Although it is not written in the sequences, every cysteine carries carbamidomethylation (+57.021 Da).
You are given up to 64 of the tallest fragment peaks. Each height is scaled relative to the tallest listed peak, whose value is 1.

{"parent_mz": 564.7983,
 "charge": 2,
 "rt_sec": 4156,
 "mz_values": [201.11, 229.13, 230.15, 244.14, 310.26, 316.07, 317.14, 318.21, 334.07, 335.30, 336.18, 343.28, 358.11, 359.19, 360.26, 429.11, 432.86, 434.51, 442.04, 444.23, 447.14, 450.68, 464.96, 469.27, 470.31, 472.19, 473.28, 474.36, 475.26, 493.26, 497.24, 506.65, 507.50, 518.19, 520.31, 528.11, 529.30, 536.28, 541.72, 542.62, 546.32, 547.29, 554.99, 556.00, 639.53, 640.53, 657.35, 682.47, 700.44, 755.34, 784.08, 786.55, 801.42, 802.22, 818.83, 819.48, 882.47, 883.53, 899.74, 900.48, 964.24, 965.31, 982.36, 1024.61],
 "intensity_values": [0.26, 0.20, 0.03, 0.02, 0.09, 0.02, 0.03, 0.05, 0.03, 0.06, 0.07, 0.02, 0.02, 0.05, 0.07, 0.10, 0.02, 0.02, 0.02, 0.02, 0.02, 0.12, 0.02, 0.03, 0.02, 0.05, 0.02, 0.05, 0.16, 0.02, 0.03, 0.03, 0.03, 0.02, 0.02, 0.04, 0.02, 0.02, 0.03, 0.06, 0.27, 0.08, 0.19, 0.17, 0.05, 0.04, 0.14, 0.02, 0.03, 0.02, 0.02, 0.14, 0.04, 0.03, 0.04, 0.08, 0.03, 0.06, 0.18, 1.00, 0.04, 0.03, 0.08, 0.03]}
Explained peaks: y2+ = 316.07 | y3+ = 429.11 | y5+ = 657.35 | y6+ = 786.55 | y7+ = 900.48 | y7++ = 450.68 | b2+ = 229.13 | b3+ = 343.28 | b4+ = 472.19 | b6+ = 700.44 | y7-H2O+ = 882.47 | y7-NH3+ = 883.53 | a2+ = 201.11 | b4+ isotope = 473.28
Assignment: DINEDILYK(+6) (confident, 99%)
Modifications: a heavy SILAC label on K9
Formula: C44[13C]6H79N11O18
Cleavages seen: 5 of 8
Protein match: L-asparaginase 1 (ASP1, P38986)
Protein positions: 112-120
Taxon: Saccharomyces cerevisiae
Measured neutral mass: 1127.582 Da
Order taken from the database: D1-I2, D5-I6, Y8-K9

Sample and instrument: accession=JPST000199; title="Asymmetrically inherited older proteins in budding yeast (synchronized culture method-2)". The origin of the sample is Saccharomyces cerevisiae. The sample: run type: fraction series; material: daughter cells; time: one synchronized cell cycle from virgin G1 cells; fraction: 1. The sample was digested using trypsin. Instrument | LTQ Orbitrap. Expect fragment mass errors of up to 0.5 m/z.